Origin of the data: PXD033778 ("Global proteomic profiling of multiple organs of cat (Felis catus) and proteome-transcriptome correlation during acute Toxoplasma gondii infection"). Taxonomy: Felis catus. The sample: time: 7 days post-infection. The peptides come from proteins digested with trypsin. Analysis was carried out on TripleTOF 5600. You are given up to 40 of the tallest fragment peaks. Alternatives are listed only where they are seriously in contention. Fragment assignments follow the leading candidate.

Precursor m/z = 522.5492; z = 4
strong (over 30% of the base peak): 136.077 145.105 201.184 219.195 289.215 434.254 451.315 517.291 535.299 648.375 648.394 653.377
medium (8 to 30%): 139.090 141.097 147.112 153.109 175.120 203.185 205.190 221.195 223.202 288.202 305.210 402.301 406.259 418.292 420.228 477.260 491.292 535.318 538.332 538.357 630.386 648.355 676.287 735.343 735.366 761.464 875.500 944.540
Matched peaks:
ion	m/z
y1+ +K(itraq8)	451.315
y2+ +S	538.357
b1+ +(itraq8)-E	434.254
b2+ +T	535.299
b3+ +L	648.394
b4+ +L	761.464
b5+ +N	875.500
b2-H2O+	517.291
b3-H2O+	630.386
b6-H2O+	944.540
a1+	406.259
tag ion	305.210
Best hit: (itraq8)-ETLLNSATTSLNSK(itraq8), firm, 99%
Precursor error: -2.6 ppm | Matched intensity: 36% | From protein: T-complex protein 1 subunit delta (CCT4, A0ABI7VRY6) | Taxon: Felis catus | Measured neutral mass: 2086.168 Da | Order not shown by the fragments: S6-N12